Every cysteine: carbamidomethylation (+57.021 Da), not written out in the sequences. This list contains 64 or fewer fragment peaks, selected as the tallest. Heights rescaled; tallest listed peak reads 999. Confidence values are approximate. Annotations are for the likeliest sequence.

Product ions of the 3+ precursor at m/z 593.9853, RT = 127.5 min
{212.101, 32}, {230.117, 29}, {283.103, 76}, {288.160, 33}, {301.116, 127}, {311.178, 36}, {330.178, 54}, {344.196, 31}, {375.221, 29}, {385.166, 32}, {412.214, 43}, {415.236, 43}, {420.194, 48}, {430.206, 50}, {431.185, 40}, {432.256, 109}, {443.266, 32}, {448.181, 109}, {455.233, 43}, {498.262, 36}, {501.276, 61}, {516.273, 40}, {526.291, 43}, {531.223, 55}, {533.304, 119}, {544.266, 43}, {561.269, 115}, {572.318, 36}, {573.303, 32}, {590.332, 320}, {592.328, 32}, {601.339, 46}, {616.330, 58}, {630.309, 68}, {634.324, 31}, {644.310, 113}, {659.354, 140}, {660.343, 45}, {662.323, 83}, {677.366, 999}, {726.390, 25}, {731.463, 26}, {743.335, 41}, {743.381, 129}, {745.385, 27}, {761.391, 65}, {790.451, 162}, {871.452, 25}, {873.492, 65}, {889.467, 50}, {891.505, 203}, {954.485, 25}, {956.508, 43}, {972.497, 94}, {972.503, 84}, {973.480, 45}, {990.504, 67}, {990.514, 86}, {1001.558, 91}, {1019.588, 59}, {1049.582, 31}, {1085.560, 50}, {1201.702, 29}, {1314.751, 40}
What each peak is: 432.256 y_4; 533.304 y_5 +T; 590.332 y_6 +G; 677.366 y_7 +S; 790.451 y_8 +I; 891.505 y_9 +T; 415.236 y_4-NH3; 516.273 y_5-NH3; 572.318 y_6-H2O; 573.303 y_6-NH3; 659.354 y_7-H2O; 660.343 y_7-NH3; 330.178 y_7-H2O^2; 873.492 y_9-H2O; 1001.558 y_10-H2O; 501.276 y_10-H2O^2; 601.339 y_12-H2O^2; 1314.751 y_13-H2O; 283.103 b_3-NH3; 644.310 b_6-NH3; 743.381 b_7-NH3; 871.452 b_8-NH3; 972.497 b_9-NH3; 1085.560 b_10-NH3; 230.117 internal QT
Top candidate: NGQFITVQTISGTGSLR via the M+1 peak
Assignment confidence: probable, 90%
Modified residues: none
Calculated monoisotopic mass: 1777.9323 Da
Cleavages seen: 6 of 16
Residues the ladder does not order: N1-Q8, G14-R17

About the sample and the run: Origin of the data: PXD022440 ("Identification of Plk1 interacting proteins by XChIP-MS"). Sample organism: Xenopus laevis. Formaldehyde cross-linked nuclei, sonication, immunoprecipitation with anti-Plk1 or pre-immune serum on protein A Sepharose, short SDS-PAGE, in-gel trypsin digestion; nanoRSLC C18 75 cm, 180 min gradient, TripleTOF 4600, DDA top 20 CID. Sample conditions: material: chromatin immunoprecipitate from sperm nuclei replicated in egg extract; extract: formaldehyde cross-linked chromatin immunoprecipitation, in-gel tryptic digest. Cleaved with trypsin. For these measurements the instrument was TripleTOF 4600.